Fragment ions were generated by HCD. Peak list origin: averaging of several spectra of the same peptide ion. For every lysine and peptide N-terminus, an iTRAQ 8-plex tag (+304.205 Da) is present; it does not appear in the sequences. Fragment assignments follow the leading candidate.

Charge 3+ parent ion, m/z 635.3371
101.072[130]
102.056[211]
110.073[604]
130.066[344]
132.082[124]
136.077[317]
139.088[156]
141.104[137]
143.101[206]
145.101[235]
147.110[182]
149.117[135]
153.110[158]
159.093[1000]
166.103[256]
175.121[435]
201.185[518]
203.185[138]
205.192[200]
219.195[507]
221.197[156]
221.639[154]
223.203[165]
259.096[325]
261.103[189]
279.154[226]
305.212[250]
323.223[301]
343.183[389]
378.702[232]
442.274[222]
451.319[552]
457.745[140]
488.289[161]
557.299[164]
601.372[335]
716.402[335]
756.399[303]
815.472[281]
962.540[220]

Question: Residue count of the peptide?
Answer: Peptide length = 14 residues.

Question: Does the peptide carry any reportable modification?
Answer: Yes, deamidation on N2.

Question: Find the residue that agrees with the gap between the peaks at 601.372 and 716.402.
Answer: Subtraction gives 115.030, which matches the residue mass of aspartate (D) (115.027).

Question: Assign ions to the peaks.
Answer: y(1) +R (175.121), y(4) +LAE (488.289), y(5) +L (601.372), y(6) +D (716.402), y(7) +V (815.472), y(8) +F (962.540), b(1) +H (442.274), b(1)^2+ (221.639), b(2) +N[+0.9840] (557.299), b(2)^2+ (279.154), b(4)^2+ +AG (343.183), b(5) +A (756.399), b(5)^2+ (378.702), imm E (102.056), imm H (110.073), imm W (159.093), tag ion (305.212)

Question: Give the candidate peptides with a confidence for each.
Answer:
- HN[+0.9840]AGAWFVDLLAER, 0.99

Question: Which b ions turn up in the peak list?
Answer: b1, b2, b4 and b5.

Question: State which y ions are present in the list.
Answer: y1, y4, y5, y6, y7 and y8.